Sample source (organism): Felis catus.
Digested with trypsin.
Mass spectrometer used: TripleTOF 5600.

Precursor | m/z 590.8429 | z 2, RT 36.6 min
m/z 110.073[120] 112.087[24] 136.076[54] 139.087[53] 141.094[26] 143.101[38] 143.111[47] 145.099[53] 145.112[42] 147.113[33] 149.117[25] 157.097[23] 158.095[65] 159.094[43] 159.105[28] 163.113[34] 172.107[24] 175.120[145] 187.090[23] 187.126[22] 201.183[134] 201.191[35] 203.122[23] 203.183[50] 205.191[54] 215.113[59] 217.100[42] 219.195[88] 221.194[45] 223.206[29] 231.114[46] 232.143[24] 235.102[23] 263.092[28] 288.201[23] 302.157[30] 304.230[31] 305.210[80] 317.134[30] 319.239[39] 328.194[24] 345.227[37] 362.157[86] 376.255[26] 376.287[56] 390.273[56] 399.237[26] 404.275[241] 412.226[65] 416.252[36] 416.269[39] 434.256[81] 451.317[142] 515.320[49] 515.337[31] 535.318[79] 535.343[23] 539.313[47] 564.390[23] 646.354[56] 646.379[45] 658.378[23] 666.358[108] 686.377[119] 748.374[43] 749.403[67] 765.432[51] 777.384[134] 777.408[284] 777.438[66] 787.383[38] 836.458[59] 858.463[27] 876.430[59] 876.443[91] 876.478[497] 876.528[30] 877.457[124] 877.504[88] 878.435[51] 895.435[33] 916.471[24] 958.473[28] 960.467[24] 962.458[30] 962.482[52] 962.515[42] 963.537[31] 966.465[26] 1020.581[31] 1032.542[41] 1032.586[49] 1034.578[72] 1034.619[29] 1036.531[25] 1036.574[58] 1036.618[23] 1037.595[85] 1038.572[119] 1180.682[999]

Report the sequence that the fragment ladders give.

The neutral mass is 1179.671 Da for the 2+ precursor at m/z 590.8429.

Start at 19.018 (water plus a proton) and follow the y series from the C-terminus:
y1 175.120: +156.102 = R
y2 232.143: +57.023 = G
y3 345.227: +113.084 = L/I
y4 416.269: +71.042 = A
y5 515.337: +99.068 = V
y6 646.379: +131.042 = M
y7 777.408: +131.029 = M
From: last y ion; to: whole peptide (MH+); difference: 403.27 = V with the terminal +304.21

Here is the b series, read from the N-terminus and starting from a proton (1.007):
b1 404.275: +403.268 = V with the terminal +304.21
b2 535.318: +131.043 = M
b3 666.358: +131.040 = M
b4 765.432: +99.074 = V
b5 836.458: +71.026 = A
What remains between the final b ion and the whole peptide (MH+, less water)? 326.21 = a gap (residues unknown)

matched_peptide = (itraq8)-VMMVALGR; calculated_mass = 1179.677 Da. These steps cannot tell L from I.

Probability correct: 99%
Matched peaks: [(175.120, "y1"), (232.143, "y2"), (345.227, "y3"), (416.269, "y4"), (515.337, "y5"), (646.379, "y6"), (777.408, "y7"), (404.275, "b1"), (535.318, "b2"), (666.358, "b3"), (765.432, "b4"), (836.458, "b5"), (158.095, "y1-NH3"), (215.113, "y2-NH3"), (328.194, "y3-NH3"), (399.237, "y4-NH3"), (376.287, "a1"), (1180.682, "parent"), (112.087, "imm. R-NH3")]